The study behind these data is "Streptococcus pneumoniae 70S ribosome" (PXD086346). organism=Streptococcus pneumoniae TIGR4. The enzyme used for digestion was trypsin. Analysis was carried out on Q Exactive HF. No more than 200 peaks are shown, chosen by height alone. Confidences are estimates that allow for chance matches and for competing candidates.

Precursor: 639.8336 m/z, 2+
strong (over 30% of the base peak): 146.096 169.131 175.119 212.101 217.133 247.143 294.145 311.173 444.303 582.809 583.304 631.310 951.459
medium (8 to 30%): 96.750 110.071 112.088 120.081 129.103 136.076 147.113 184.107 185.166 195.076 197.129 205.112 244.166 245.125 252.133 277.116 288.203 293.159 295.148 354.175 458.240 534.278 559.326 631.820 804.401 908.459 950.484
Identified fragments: 175.119 = y1, 444.303 = y3, 559.326 = y4, 534.278 = y8 2+, 582.809 = y9 2+, 212.101 = b2, 311.173 = b3, 458.240 = b4, 804.401 = y6-NH3, 950.484 = y7-H2O, 951.459 = y7-NH3, 195.076 = b2-NH3, 293.159 = b3-H2O, 294.145 = b3-NH3, 184.107 = a2, 631.310 = parent-NH3 2+, 169.131 = internal PV-CO, 197.129 = internal PV, 247.143 = internal VF, 112.088 = imm(R-NH3), 120.081 = imm(F), 295.148 = b3-NH3 isotope
Candidates, best first:
* NPVFFDDLRR | very high, 99%
Molecular formula: C58H87N17O16; Calculated mass: 1277.6517 Da; Precursor mass error: +0.8 ppm; Backbone bonds with an ion: 7 of 9; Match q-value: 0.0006; Source protein: Competence-induced protein Ccs50 (ccs50, A0A0H2URR5); Taxon: Streptococcus pneumoniae; Order taken from the database: F5-D6, L8-R9